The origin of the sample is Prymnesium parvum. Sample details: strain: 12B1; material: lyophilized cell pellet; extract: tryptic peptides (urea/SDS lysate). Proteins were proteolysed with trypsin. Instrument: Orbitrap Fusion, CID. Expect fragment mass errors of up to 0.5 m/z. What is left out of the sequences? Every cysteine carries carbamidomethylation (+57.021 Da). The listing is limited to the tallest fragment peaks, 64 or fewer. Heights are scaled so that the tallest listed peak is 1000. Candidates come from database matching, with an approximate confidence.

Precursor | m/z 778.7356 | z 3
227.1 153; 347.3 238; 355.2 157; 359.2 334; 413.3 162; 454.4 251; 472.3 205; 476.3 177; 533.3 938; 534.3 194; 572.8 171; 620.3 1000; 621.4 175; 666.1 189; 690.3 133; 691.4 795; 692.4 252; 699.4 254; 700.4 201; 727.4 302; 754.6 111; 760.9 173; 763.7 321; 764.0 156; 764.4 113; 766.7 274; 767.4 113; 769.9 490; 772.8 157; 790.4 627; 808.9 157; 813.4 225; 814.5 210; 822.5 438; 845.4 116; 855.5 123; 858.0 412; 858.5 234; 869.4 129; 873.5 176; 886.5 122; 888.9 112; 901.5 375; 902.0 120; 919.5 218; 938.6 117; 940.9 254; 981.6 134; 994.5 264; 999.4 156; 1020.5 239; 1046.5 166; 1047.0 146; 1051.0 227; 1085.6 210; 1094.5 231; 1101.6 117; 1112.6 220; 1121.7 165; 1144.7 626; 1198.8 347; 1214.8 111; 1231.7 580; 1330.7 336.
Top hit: LIQVSDASGQLTTTEVASGELSK (confident)
Elemental formula: C98H168N26O39 | Precursor error: -4.8 ppm | Share of listed intensity explained: 56% | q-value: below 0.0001 | Protein: HP domain-containing protein (AB1Y20_017897, A0AB34JQ23) | Protein positions: 260-282 | Protein's organism: Prymnesium parvum | Measured neutral mass: 2333.185 Da | Residues whose order the peaks leave open: S5-A7, G9-L11
Ion assignments: 620.3 (y6); 533.3 (y5); 691.4 (y7); 790.4 (y8); 822.5 (b16^2); 858.0 (b17^2); 901.5 (b18^2); 727.4 (b7); 994.5 (b20^2); 940.9 (y19^2); 699.4 (b14-H2O^2 or a7); 692.4 (y7 M+1); 454.4 (b4); 1020.5 (y10); 347.3 (y3); 1094.5 (b22^2); 1051.0 (b21^2); 1112.6 (b11); 919.5 (y9); 1085.6 (b22-H2O^2); 534.3 (y5 M+1); 476.3 (y4); 621.4 (y6 M+1); 760.9 (y15^2); 1121.7 (y11); 355.2 (b3); 764.0 (b15-H2O^2); 227.1 (b2); 981.6 (b10-H2O or y20-H2O^2)